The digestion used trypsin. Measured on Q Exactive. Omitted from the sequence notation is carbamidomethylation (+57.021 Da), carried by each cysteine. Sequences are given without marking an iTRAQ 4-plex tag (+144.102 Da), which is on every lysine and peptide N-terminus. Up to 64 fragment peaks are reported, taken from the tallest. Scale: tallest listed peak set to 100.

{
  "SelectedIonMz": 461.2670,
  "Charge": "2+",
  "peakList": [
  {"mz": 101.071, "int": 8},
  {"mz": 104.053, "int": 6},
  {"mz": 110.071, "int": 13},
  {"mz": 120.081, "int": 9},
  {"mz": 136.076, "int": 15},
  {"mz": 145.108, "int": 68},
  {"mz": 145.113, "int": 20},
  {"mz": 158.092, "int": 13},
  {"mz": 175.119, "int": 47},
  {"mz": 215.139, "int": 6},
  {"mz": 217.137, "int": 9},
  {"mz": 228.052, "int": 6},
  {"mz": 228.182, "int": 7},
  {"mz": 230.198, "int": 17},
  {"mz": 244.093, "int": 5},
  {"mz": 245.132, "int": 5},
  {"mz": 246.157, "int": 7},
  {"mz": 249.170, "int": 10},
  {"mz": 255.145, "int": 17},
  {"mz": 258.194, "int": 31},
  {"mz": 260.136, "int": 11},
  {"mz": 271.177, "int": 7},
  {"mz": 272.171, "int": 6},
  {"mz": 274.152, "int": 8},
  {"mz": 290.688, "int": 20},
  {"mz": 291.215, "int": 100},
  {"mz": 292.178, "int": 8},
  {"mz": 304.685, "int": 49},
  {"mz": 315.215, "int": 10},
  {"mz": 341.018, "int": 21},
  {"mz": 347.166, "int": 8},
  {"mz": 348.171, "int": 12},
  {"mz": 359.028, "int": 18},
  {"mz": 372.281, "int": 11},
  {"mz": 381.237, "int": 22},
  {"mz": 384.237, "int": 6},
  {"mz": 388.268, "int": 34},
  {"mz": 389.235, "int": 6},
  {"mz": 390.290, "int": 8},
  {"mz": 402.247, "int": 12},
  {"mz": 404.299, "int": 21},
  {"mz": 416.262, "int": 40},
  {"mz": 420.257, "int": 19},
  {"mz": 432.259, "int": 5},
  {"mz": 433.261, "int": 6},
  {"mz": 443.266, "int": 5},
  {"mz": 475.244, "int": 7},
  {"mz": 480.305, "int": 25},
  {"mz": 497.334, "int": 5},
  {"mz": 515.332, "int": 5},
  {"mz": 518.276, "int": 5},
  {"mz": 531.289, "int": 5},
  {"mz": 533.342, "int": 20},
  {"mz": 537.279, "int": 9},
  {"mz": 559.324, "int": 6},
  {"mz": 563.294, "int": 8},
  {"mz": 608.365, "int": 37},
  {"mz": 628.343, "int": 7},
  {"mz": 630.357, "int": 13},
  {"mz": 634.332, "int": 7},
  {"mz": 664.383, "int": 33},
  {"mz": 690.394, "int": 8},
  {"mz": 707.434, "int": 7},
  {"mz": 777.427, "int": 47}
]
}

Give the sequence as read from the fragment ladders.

Precursor: m/z 461.2670; charge: 2+; neutral mass: 920.519 Da.

Starting from water plus a proton (19.018), the y series reads from the C-terminus:
y1 175.119: +156.101 = R
y(n) 416.262: +241.143 = a mass that would fit L/I + Q
y(n) 531.289: +115.027 = D
y(n) 630.357: +99.068 = V
From the final y ion to the whole peptide (MH+): 291.17 = F with the terminal +144.10

The b series is read from the N-terminus and starts from a proton (1.007):
b1 292.178: +291.171 = F with the terminal +144.10
b(n) 563.294: +271.116 = a mass that would fit D + R
b(n) 634.332: +71.038 = A
Whole peptide (MH+, less water) minus the last b ion: 269.18 = a mass that would fit L/I + R

Given the precursor mass, the b ion at 563.294 and the y ion at 416.262 break bonds that are 57.02 apart: G
Given the precursor mass, the b ion at 634.332 and the y ion at 175.119 break bonds that are 113.08 apart: L/I

The matching sequence is FVDGALR, which has a calculated mass of 920.520 Da. The ladders do not distinguish L from I.

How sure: secure, 98%
Matched peaks: y1 = 175.119 | y4 = 416.262 | y5 = 531.289 | y6 = 630.357 | b1 = 292.178 | b4 = 563.294 | b5 = 634.332 | y1-NH3 = 158.092 | y2-NH3 = 271.177 | immonium F = 120.081 | intact tag = 145.108